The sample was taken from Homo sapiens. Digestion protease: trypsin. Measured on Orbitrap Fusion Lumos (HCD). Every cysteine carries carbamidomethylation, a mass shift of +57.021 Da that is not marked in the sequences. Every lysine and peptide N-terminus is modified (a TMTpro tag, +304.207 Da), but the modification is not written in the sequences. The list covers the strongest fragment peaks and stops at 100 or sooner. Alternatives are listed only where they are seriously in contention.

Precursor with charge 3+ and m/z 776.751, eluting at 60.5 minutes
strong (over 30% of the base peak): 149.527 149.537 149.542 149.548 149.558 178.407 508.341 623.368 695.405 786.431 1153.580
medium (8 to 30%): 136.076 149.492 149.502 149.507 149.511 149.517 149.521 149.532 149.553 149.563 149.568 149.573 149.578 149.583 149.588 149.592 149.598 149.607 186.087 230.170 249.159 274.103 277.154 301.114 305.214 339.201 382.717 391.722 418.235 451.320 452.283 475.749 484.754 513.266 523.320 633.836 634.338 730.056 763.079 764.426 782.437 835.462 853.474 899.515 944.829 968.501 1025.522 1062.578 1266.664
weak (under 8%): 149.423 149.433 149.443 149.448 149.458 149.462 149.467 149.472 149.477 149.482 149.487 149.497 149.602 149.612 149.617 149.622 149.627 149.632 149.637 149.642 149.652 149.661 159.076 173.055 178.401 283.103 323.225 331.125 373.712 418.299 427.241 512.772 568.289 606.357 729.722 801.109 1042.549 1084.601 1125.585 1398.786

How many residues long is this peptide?
Length: 16 residues.

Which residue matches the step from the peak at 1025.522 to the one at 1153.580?
Gap 128.058: glutamine (Q), residue mass 128.059.

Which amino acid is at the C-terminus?
Lysine, symbol K.

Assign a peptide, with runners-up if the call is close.
FATASADGQIYIYDGK
Certainty: 99%
Close rivals: none found

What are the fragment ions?
136.076: imm Y
274.103: internal SAD
301.114: internal DGQ
305.214: cleaved tag
331.125: internal SADG
451.320: y1+
452.283: b1+
508.341: y2+
523.320: b2+
606.357: b3-H2O+
623.368: y3+
695.405: b4+
764.426: b5-H2O+
782.437: b5+
786.431: y4+
835.462: b6-H2O+
853.474: b6+
899.515: y5+
968.501: b7+
1025.522: b8+
1062.578: y6+
1125.585: a9+
1153.580: b9+
1266.664: b10+

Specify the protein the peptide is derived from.
WD repeat-containing protein 1 (WDR1, O75083), residues 204 to 219.

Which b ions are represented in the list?
b1, b2, b4, b5, b6, b7, b8, b9 and b10.

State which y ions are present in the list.
y1, y2, y3, y4, y5 and y6.

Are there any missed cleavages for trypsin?
It has none.